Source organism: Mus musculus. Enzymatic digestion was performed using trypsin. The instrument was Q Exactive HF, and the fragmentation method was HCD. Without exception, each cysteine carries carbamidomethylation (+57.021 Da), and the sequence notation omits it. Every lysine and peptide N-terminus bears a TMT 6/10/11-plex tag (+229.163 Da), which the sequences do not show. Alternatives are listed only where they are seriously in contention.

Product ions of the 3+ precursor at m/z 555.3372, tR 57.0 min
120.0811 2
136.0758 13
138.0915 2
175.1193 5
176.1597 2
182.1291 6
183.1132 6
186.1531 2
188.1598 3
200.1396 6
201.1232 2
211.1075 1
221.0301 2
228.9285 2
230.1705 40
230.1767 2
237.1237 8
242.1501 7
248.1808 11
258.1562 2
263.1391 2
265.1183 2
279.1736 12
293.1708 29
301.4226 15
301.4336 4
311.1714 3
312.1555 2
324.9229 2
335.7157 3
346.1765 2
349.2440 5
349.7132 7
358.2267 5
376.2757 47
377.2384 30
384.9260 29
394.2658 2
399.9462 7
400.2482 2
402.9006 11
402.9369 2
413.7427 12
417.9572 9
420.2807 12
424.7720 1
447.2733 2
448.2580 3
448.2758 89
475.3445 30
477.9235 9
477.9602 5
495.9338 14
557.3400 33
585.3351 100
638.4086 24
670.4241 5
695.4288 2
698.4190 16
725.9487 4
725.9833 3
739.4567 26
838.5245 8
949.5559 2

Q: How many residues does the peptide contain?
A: It contains 10 residues.

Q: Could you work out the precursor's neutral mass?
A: From (m/z − 1.00728) × 3 we get 1662.990 Da.

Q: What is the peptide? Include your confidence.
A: FAHIQVTYVK (0.99)

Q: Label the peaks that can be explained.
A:
120.0811  immonium F
136.0758  immonium Y
183.1132  internal-VT-H2O
201.1232  internal-VT
230.1705  tag ion
237.1237  internal-TY-CO
242.1501  internal-IQ
263.1391  internal-YV
265.1183  internal-TY
293.1708  b3²⁺
349.2440  a1
349.7132  b4²⁺
376.2757  y1
377.2384  b1
413.7427  b5²⁺
420.2807  a2
448.2758  b2
475.3445  y2
557.3400  a3
585.3351  b3
638.4086  y3
670.4241  a4
698.4190  b4
739.4567  y4
838.5245  y5
949.5559  y6-NH3

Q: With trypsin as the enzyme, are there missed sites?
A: No.

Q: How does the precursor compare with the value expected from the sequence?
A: From the calculated m/z, 555.3360, an error of +2.1 ppm follows.

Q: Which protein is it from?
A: Dedicator of cytokinesis protein 11 (Dock11, A2AF47), residues 1830 to 1839.

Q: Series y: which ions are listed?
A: y1, y2, y3, y4 and y5.